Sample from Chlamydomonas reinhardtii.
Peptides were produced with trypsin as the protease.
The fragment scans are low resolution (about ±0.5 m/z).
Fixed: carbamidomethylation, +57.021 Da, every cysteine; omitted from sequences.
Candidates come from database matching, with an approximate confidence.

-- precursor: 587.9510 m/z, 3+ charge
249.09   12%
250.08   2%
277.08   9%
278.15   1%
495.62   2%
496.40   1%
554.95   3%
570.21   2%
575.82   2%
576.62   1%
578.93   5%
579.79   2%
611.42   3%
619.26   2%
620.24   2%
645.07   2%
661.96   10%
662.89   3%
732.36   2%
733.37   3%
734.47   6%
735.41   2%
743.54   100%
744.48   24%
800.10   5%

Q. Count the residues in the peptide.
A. Length: 15 residues.

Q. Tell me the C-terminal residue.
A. That is lysine (K).

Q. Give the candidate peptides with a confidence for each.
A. YLYTLCVADSDKADK (prob. 99%)

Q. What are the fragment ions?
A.
554.95  y(10)++
611.42  y(11)++
661.96  y(12)++
743.54  y(13)++
277.08  b(2)+
249.09  a(2)+

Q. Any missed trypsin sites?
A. Yes, 1: after K12.

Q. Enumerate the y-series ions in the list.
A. y10, y11, y12 and y13.

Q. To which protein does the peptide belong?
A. 60S ribosomal protein L38 (CHLRE_07g325746v5, Q8GUQ9), residues 41 to 55.